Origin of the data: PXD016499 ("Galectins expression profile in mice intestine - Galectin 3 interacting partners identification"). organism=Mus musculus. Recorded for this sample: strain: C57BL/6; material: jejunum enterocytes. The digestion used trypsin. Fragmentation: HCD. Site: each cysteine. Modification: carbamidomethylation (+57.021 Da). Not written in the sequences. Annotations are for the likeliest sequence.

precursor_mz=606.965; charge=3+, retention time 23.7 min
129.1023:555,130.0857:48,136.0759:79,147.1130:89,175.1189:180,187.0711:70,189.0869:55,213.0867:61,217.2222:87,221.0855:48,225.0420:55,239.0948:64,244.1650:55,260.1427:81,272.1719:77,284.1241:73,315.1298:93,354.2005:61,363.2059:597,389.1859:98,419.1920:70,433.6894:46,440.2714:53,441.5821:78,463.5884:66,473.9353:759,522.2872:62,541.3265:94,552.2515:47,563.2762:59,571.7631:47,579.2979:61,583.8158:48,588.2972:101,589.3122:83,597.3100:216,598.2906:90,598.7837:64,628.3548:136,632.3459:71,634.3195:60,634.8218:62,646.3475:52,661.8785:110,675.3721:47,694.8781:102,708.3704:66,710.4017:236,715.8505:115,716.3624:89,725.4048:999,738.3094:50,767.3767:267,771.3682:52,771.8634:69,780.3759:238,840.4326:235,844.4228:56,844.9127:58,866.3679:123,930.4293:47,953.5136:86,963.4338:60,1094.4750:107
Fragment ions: y6 at 725.4048; y6^2+ at 363.2059; y1-18 at 129.1023; y13^2+ at 780.3759; y7 at 840.4326; y5 at 628.3548; b7 at 866.3679; y12^2+ at 715.8505; b9 at 1094.4750; b3 at 389.1859; y4 at 541.3265; int GEQ at 315.1298; y1 at 147.1130; y8 at 953.5136; b2 at 260.1427; immonium Y at 136.0759; int GE at 187.0711; y13-17^2+ at 771.8634; y6-17 at 708.3704; y11^2+ iso1 at 634.8218; int PSTHR at 579.2979; y6-18^2+ at 354.2005; int DP at 213.0867; y11^2+ at 634.3195; y14^2+ at 844.4228; int ST at 189.0869; y3 at 440.2714; y13-18^2+ at 771.3682; b6 at 738.3094; y1-17 at 130.0857; b4 at 552.2515; b7^2+ at 433.6894
Top candidate: MKEYGEQIDPSTHRK
ID confidence: very high, 99%
Could also be: nothing close
Calculated monoisotopic mass: 1817.8730 Da; Intensity explained: 57%; Backbone bonds with an ion: 12 of 14; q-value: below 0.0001; Organism: Mus musculus; Neutral mass: 1817.873 Da